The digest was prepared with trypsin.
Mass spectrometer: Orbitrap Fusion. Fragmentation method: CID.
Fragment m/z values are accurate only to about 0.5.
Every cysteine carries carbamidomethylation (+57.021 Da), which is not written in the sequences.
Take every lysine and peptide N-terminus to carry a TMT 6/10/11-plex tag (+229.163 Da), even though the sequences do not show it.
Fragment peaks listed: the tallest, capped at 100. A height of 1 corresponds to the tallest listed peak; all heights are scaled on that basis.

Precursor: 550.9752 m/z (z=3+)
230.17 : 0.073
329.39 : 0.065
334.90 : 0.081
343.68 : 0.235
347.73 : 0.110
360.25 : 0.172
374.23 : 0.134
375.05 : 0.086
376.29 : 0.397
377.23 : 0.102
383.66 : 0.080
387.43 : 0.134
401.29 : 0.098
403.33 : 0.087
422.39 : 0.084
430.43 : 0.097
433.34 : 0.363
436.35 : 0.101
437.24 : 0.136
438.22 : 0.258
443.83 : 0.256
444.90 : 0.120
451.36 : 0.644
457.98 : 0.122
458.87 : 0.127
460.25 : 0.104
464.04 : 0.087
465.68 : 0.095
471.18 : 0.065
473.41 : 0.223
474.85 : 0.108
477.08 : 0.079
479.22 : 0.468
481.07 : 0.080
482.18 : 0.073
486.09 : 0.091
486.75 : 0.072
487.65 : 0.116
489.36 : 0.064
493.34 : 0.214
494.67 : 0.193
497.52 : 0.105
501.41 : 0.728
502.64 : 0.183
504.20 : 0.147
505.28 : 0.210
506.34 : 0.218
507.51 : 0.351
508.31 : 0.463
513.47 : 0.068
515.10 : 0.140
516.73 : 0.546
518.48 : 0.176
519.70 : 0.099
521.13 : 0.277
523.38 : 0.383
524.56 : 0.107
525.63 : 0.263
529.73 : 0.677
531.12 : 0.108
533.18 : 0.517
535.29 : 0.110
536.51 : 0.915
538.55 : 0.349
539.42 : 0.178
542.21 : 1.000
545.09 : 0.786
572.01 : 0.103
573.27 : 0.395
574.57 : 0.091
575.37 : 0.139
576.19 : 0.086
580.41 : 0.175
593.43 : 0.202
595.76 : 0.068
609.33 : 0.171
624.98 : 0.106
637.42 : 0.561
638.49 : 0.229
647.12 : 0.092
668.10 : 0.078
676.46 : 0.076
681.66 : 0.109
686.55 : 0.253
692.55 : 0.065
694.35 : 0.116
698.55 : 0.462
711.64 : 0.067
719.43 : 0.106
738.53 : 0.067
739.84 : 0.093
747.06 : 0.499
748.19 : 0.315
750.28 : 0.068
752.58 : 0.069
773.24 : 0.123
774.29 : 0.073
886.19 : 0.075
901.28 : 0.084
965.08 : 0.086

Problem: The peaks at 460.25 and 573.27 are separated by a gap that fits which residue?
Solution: The difference is 113.02, which corresponds to leucine or isoleucine (L/I), residue mass 113.08.

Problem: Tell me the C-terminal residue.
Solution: Lysine [K].

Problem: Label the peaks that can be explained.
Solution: y2 (536.51); precursor-H2O^3 (545.09); b8^2 (529.73); b7^2 (479.22); y1 (376.29); b3 (573.27); b6^2 (443.83); y3 (593.43); y3-H2O (575.37); b5^2 (387.43); y4 (694.35); b2 (460.25); y1 13C (377.23); y4-H2O (676.46)

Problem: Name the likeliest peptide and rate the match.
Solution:
- DDISILATGCK	confident

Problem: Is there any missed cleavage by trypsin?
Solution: Zero.

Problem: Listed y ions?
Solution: y1, y2, y3 and y4.

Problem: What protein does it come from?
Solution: TP53-binding protein 1 (TP53BP1, Q12888), residues 595 to 605.